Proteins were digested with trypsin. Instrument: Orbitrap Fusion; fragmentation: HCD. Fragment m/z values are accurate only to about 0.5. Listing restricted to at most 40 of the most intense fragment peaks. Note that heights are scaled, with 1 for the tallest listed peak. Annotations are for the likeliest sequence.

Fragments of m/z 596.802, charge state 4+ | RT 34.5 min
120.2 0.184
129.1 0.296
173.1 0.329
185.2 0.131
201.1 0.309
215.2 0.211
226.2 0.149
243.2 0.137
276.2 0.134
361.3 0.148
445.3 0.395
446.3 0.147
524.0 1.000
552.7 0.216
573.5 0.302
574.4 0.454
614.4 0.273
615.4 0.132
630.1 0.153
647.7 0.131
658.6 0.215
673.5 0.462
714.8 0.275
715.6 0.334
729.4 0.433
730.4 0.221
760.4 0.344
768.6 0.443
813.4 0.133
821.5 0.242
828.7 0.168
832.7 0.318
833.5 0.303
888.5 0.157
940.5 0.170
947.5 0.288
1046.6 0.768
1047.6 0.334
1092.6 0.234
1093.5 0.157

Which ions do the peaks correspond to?
y8	821.5
y10	1046.6
y10++	524.0
y11++	573.5
y12++	630.1
y13++	673.5
y16++	828.7
y16+++	552.7
y21++	1092.6
b2	201.1
b6	614.4
b7	729.4
b9	940.5
b19++	947.5
y1-H2O	129.1
a2	173.1
b6 isotope	615.4
b7 isotope	730.4
y10 isotope	1047.6

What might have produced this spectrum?
AENKGNDPNVSLVPKDGTGWASK, firm, 99%